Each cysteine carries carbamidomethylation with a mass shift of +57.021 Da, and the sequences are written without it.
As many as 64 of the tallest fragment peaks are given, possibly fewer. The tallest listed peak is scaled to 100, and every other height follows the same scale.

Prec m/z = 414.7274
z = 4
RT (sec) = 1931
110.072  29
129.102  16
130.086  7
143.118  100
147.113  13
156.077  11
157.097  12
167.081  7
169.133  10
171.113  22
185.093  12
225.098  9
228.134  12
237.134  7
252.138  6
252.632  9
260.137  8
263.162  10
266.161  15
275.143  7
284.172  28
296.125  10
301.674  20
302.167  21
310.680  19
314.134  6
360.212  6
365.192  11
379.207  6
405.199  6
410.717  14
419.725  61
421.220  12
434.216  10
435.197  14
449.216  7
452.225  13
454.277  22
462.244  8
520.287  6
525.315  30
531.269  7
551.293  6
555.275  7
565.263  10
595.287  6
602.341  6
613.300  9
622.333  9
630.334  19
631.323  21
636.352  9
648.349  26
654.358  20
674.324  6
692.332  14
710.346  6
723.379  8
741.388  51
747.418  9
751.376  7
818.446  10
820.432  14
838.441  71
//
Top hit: AVQVHSPVPSEAGIHK [almost certain]
Modified residues: none
Molecular formula: C73H118N22O22
Precursor error: +0.8 ppm
Intensity explained: 68%
Fragment ions:
imm. H 110.072
y1-H2O+ 129.102
y1-NH3+ 130.086
a2+ 143.118
y1+ 147.113
int. SP-CO 157.097
int. SP-H2O 167.081
b2+ 171.113
int. SP 185.093
int. HS 225.098
int. VQ 228.134
int. VH 237.134
y5++ 263.162
y2-H2O+ 266.161
y2+ 284.172
int. PSE-H2O 296.125
int. PSE 314.134
int. QVH 365.192
int. AGIH 379.207
y8-H2O++ 410.717
y8++ 419.725
int. VHSP 421.220
int. QVHS 452.225
y4+ 454.277
y5+ 525.315
int. PSEAGI 555.275
b6+ 622.333
y6-H2O+ 636.352
y6+ 654.358
y7-H2O+ 723.379
y7+ 741.388
b8+ 818.446
y8-H2O+ 820.432
y8+ 838.441

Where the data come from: Sampled organism(s): Homo sapiens. Which fragmentation method? HCD.